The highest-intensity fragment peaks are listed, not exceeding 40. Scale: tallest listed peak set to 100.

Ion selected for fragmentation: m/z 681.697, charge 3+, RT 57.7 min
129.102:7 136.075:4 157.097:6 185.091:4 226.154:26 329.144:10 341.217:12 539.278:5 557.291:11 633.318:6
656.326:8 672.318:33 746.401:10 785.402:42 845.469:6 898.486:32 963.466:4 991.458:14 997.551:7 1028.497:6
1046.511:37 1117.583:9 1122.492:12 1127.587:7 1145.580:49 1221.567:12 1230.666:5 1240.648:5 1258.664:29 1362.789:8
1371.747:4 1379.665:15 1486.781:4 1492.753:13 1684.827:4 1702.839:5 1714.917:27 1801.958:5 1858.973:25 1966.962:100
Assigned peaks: 341.217 (y3), 557.291 (y5), 672.318 (y6), 785.402 (y7), 898.486 (y8), 997.551 (y9), 1714.917 (y15), 1801.958 (y16), 1858.973 (y17), 185.091 (b2), 329.144 (b4), 539.278 (b6), 1046.511 (b10), 1145.580 (b11), 1258.664 (b12), 1371.747 (b13), 1486.781 (b14), 1702.839 (b16), 226.154 (y2-18), 1028.497 (b10-18), 1240.648 (b12-18), 1684.827 (b16-18), 157.097 (a2), 1117.583 (a11), 1230.666 (a12), 136.075 (imm(Y))
Best candidate: SPGSPIKYSEVLLDSEPKP 99%
Mods: none; Theoretical neutral mass: 2042.0572 Da; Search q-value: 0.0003; Taxon: Bos taurus; Neutral mass: 2042.069 Da; Order not shown by the fragments: S1-P2, P5-I6, K7-E10, S15-E16, P17-P19

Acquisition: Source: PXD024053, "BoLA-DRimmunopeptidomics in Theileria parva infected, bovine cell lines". The sample analysed here came from Bos taurus. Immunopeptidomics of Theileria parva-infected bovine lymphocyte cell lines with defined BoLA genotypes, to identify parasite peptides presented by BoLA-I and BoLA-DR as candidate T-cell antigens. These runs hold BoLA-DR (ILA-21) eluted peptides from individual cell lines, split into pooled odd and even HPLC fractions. A protease was not used on the sample before the peptides were measured.